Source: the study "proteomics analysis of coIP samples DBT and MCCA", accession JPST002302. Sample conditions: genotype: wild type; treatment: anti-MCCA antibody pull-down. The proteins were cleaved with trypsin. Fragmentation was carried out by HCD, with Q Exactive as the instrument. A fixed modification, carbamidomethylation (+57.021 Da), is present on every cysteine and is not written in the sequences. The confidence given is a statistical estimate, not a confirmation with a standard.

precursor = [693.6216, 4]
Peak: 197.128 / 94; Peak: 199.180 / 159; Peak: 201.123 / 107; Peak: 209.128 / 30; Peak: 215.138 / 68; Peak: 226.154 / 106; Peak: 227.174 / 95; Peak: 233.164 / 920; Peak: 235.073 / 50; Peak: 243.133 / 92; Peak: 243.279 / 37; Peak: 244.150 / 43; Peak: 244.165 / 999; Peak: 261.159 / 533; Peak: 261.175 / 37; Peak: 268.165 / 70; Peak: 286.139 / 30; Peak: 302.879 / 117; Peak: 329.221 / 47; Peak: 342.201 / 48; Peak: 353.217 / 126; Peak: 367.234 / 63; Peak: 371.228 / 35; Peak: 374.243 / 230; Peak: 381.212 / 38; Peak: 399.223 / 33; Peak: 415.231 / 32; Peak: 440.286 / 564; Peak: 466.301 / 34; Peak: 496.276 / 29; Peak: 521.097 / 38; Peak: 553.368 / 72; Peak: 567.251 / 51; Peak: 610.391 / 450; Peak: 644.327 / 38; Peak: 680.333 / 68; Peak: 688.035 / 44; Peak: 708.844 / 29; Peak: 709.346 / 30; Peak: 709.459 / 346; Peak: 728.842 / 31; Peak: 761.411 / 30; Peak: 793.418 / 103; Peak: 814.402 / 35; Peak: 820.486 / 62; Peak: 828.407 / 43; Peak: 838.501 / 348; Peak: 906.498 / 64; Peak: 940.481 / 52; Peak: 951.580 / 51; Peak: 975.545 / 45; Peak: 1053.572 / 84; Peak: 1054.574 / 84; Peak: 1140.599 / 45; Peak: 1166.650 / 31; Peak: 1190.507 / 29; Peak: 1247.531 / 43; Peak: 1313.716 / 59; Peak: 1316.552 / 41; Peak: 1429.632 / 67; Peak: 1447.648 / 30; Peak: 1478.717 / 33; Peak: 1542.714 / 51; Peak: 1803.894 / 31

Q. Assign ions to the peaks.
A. 244.165 -> y2 +PK, 440.286 -> y4 +PV, 553.368 -> y5 +I, 610.391 -> y6 +G, 709.459 -> y7 +V, 838.501 -> y8 +E, 951.580 -> y9 +I, 261.159 -> b2 +FI, 374.243 -> b3 +L, 1053.572 -> b9, 1166.650 -> b10 +L, 1313.716 -> b11 +F, 226.154 -> y2-H2O, 820.486 -> y8-H2O, 233.164 -> a2, 197.128 -> int. PV, 199.180 -> int. IL-CO, 201.123 -> int. TV, 215.138 -> int. IE-CO, 227.174 -> int. IL, 235.073 -> int. SM[+15.9949], 243.133 -> int. IE, 268.165 -> int. GIP, 286.139 -> int. EVG, 342.201 -> int. LLD, 367.234 -> int. VGIP, 399.223 -> int. IEVG, 1054.574 -> b9+i

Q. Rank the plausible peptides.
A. FILLDNTVHLFSM[+15.9949]EGSIEVGIPVPK
Confidence: very high, 99%

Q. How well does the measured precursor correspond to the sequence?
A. Calculation gives m/z 693.6227, hence an error of -1.5 ppm.

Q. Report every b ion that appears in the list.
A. b2, b3, b9, b10 and b11.

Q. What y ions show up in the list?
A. y2, y4, y5, y6, y7, y8 and y9.